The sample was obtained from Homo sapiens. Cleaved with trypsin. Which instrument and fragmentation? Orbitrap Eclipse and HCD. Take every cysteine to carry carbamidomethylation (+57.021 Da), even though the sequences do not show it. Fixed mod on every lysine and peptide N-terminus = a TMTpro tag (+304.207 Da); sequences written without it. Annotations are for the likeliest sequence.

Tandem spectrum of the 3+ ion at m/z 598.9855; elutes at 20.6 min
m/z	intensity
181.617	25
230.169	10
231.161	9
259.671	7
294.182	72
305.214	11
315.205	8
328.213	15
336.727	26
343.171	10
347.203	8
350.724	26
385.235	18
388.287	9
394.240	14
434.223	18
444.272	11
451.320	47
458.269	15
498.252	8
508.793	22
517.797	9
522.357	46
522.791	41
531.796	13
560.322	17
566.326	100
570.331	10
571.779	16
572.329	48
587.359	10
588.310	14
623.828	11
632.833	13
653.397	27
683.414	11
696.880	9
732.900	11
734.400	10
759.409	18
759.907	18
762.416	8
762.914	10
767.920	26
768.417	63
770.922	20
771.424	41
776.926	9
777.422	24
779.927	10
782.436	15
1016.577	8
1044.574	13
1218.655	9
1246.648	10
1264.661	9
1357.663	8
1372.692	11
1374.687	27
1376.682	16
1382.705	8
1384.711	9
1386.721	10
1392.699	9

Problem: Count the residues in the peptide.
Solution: Length: 10 residues.

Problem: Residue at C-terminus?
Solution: Lysine, i.e. K.

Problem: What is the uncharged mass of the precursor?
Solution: Multiplying (m/z − 1.00728) by 3 gives a neutral mass of 1793.935 Da.

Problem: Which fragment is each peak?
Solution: precursor-H3PO4(3+) 566.326 | b3-H3PO4(2+) 294.182 | y1 451.320 | y2 522.357 | b7-H3PO4(2+) 522.791 | y3 653.397 | b4-H3PO4(2+) 350.724 | b5-H2O(2+) 434.223 | b7(2+) 571.779 | y4 782.436 | b6-H3PO4(2+) 458.269 | b8-H3PO4(2+) 588.310 | b5-H3PO4(2+) 394.240 | b7-H3PO4 1044.574 | whole tag 305.214 | b9-H3PO4(2+) 623.828 | b9-H3PO4 1246.648 | b3(2+) 343.171 | b3-H3PO4 587.359 | b1(2+) 231.161 | b6-H2O(2+) 498.252 | b2(2+) 259.671

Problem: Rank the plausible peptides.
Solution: RGS[Phospho]LSQEMAK (high)

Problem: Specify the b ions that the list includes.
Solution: b1, b2, b3 and b7.